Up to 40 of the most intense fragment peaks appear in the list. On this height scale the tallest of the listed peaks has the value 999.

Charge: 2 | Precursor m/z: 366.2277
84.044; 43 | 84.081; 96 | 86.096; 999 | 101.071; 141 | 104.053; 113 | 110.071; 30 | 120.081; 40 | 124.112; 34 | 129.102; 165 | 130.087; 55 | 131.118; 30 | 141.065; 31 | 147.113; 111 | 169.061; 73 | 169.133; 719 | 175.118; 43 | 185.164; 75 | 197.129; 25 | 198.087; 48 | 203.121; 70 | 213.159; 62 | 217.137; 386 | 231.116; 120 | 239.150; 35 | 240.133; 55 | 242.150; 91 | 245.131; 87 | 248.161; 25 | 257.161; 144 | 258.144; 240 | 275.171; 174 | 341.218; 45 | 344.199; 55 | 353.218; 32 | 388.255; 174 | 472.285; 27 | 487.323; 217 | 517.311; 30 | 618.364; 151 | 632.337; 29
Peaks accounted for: 86.10 = imm. L/I | 217.14 = int. ML-CO | 258.14 = y3-NH3 | 388.26 = y4 | 275.17 = y3 | 129.10 = y1-H2O | 618.36 = y6 | 257.16 = y3-H2O | 231.12 = int. VM | 104.05 = imm. M | 147.11 = y1 | 84.08 = imm. K-NH3 | 242.15 = int. LAG | 245.13 = int. ML | 185.16 = a2 | 203.12 = int. VM-CO | 213.16 = b2 | 344.20 = b3 | 130.09 = y1-NH3
Assignment: LVMLAGK
How sure: fairly confident, 95%
Calculated mass: 730.4411 Da; Precursor mass error: -0.4 ppm; Share of listed intensity explained: 66%; Bond coverage: 5 of 6; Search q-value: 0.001; From protein: Cupin type-2 domain-containing protein (Rmet_5777, Q1LB40); Measured neutral mass: 730.441 Da

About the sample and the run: The sample material stems from Cupriavidus metallidurans CH34. Recorded for this sample: medium: Tris-buffered mineral salt medium with sodium gluconate. The peptides come from proteins digested with trypsin. Peptides were fragmented with HCD and the spectra were recorded on Orbitrap Exploris 480.